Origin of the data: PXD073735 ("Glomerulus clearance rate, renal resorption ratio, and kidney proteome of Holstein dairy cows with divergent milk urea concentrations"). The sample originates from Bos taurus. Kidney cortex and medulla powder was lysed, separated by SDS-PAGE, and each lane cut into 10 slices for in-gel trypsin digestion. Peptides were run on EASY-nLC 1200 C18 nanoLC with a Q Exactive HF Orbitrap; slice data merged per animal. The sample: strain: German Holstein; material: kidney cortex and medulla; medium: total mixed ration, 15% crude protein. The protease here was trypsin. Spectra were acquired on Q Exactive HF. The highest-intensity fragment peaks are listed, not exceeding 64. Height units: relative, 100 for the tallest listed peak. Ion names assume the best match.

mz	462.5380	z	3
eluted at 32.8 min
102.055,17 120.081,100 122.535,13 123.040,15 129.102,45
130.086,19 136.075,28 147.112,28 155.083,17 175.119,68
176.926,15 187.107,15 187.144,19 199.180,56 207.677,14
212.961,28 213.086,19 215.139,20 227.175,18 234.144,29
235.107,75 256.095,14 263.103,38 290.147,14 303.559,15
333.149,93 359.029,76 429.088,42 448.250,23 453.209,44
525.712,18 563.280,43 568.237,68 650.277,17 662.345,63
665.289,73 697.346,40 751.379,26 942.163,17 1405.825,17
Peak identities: 333.149 -> y(5)^2, 665.289 -> y(5), 568.237 -> y(4), 175.119 -> y(1), 453.209 -> y(3), 136.075 -> immonium Y, 650.277 -> b(6), 290.147 -> y(2)
Call: QYSVGDAPDYDR, 0.99
Chemical formula: C59H84N16O23
Calculated mass: 1384.5895 Da
Error: +1.9 ppm
Share of listed intensity explained: 29%
Cleavages seen: 6 of 11
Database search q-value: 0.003
Measured neutral mass: 1384.592 Da
Stretches of unproven order: Q1-D6